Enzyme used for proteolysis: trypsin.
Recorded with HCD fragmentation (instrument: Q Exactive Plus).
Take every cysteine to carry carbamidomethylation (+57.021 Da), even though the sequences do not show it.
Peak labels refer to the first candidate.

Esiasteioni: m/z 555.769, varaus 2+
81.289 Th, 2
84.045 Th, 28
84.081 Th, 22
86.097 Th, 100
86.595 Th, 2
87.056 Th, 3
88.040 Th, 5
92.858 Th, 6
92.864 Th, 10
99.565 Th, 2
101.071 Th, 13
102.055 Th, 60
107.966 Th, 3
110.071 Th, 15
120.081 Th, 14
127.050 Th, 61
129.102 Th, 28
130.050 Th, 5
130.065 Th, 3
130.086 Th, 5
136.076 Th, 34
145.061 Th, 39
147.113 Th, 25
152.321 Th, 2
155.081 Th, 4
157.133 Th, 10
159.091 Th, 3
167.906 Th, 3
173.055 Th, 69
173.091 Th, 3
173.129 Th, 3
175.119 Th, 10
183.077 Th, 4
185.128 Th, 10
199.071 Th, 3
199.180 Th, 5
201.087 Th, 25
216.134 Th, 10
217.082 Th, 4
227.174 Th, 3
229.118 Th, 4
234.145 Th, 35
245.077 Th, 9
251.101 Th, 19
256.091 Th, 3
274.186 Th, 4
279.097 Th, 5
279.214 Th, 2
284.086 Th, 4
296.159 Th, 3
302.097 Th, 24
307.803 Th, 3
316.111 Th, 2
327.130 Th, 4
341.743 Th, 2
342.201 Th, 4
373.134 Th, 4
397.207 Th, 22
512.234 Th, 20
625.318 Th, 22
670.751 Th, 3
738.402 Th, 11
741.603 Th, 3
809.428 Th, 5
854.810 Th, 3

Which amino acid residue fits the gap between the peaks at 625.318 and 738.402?
Gap: 113.084 | Match: leucine or isoleucine (L/I) | Residue mass: 113.084

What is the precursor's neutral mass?
M = (m/z − 1.00728) × 2 = 1109.523 Da.

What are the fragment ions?
147.11: y1, 234.15: y2, 397.21: y3, 512.23: y4, 625.32: y5, 738.40: y6, 173.06: b2, 302.10: b3, 373.13: b4, 129.10: y1-H2O, 130.09: y1-NH3, 216.13: y2-H2O, 284.09: b3-H2O, 145.06: a2, 157.13: int(AL-CO), 173.09: int(EA-CO), 183.08: int(EA-H2O), 185.13: int(AL), 199.18: int(LI-CO), 201.09: int(EA), 217.08: int(DE-CO), 227.17: int(LI), 229.12: int(ID), 245.08: int(DE), 251.10: int(YS), 279.10: int(DY), 316.11: int(DEA), 342.20: int(LID), 84.05: Imm-E-H2O, 84.08: Imm-K-NH3, 86.10: Imm-L/I, 88.04: Imm-D, 102.06: Imm-E, 136.08: Imm-Y

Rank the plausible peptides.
{"GDEALIDYSK": 0.99}

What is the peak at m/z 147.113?
The annotation at m/z 147.113 is y1, which stands for the last residue (K), charge 1+.